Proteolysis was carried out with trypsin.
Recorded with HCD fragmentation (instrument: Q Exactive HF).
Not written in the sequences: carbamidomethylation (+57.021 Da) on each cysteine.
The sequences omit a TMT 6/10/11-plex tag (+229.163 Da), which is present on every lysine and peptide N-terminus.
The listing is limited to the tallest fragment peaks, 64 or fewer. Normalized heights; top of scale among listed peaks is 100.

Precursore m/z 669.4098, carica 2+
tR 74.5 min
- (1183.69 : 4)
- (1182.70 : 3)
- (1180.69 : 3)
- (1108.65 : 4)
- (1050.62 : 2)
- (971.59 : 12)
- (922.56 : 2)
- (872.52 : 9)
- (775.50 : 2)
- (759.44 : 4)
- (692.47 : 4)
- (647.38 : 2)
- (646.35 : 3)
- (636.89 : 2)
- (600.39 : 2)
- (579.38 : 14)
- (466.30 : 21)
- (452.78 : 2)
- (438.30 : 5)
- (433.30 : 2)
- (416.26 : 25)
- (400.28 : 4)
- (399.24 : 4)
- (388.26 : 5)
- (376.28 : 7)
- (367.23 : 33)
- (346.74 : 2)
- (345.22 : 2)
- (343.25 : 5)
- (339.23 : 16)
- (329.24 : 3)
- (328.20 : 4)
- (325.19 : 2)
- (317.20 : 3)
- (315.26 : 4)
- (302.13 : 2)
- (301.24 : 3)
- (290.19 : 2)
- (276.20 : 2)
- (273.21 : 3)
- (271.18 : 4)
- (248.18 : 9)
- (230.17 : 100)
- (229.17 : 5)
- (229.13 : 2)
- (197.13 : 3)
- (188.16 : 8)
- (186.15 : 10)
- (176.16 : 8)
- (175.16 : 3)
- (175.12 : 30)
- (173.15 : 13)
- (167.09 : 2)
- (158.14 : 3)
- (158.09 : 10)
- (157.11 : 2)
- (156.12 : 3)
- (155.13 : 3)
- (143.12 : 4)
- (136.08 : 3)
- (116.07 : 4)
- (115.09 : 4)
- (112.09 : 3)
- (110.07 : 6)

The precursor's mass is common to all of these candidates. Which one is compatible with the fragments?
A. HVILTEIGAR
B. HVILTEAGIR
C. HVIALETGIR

B
b and y ions matched in the spectrum: 11 for A, 13 for B and 9 for C.

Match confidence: 99%
Labelled peaks: 175.12 -> y(1); 345.22 -> y(3); 416.26 -> y(4); 646.35 -> y(6); 759.44 -> y(7); 872.52 -> y(8); 971.59 -> y(9); 367.23 -> b(1); 466.30 -> b(2); 579.38 -> b(3); 692.47 -> b(4); 922.56 -> b(6); 1050.62 -> b(8); 157.11 -> y(1)-H2O; 158.09 -> y(1)-NH3; 271.18 -> y(2)-NH3; 328.20 -> y(3)-NH3; 399.24 -> y(4)-NH3; 775.50 -> b(5)-H2O; 388.26 -> b(5)-H2O++; 452.78 -> b(6)-H2O++; 339.23 -> a(1); 438.30 -> a(2); 302.13 -> internal TEA; 110.07 -> imm. H; 112.09 -> imm. R-NH3; 230.17 -> cleaved tag